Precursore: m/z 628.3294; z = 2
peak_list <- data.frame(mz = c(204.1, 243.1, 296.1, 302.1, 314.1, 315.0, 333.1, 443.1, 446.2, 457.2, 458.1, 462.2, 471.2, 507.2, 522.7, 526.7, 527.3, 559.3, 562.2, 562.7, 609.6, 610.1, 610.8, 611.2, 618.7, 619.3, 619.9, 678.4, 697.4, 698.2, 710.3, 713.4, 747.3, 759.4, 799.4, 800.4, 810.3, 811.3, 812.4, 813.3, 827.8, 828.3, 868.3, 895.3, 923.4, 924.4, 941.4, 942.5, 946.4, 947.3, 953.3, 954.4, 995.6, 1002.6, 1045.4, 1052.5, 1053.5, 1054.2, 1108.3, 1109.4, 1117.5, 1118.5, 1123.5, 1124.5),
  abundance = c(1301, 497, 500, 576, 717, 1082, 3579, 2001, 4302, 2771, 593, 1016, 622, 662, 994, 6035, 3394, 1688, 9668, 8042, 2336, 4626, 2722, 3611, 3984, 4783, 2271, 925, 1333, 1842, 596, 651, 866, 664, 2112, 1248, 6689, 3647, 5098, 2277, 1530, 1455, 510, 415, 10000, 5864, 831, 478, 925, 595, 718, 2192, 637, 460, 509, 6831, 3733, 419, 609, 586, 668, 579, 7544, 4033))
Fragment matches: 204.1 y(2) +AN, 333.1 y(3) +E, 446.2 y(4) +I, 559.3 y(5) +I, 946.4 y(9), 697.4 b(7), 810.3 b(8) +I, 923.4 b(9) +I, 1052.5 b(10) +E, 1123.5 b(11) +A, 315.0 y(3)-H2O, 619.3 p-H2O²⁺, 811.3 b(8) M+1, 924.4 b(9) M+1, 947.3 y(9) M+1, 1053.5 b(10) M+1, 1124.5 b(11) M+1
Likeliest peptide: VPLSDNAIIEAN
Confidence: 0.99
Explained intensity: 44%

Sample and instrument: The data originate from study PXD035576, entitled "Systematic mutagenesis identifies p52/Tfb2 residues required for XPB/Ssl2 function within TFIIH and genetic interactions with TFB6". Species: Saccharomyces cerevisiae. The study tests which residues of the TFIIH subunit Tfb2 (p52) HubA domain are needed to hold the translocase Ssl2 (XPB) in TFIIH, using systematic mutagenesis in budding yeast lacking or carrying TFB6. Sample conditions: material: Rad3-protein A immunoprecipitate (TFIIH) from whole-cell extract; medium: CSM minus leucine; extract: IgG pull-down, TEV elution, trypsin digest. Peptides were produced with trypsin as the protease. Instrument | Orbitrap Eclipse. The fragment scans are low resolution (about ±0.5 m/z).